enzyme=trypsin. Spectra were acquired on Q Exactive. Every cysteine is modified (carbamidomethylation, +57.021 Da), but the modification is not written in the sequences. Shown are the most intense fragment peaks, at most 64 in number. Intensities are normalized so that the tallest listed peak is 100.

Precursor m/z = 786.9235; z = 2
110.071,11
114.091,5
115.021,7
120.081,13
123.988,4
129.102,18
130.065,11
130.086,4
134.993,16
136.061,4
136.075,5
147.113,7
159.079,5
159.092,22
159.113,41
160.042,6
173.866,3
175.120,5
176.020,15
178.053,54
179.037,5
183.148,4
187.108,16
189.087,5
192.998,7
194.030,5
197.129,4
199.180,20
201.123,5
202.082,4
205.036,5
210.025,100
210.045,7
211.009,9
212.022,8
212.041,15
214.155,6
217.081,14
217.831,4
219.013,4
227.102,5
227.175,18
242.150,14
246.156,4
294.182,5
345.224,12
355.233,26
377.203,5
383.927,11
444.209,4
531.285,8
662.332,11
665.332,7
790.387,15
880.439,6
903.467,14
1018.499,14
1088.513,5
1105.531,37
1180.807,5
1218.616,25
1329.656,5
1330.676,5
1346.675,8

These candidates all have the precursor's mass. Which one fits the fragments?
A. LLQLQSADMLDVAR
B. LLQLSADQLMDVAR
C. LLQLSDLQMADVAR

It's C: LLQLSDLQMADVAR.

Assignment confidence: near certain, 99%
Ion assignments: y1 175.120, a2 199.180, b2 227.175, y2 246.156, y3 345.224, b3 355.233, internal QLSD 444.209, y5 531.285, y6 662.332, y12-NH3++ 665.332, y7 790.387, y8 903.467, y9 1018.499, y10-NH3 1088.513, y10 1105.531, y11 1218.616, y12-NH3 1329.656, y12 1346.675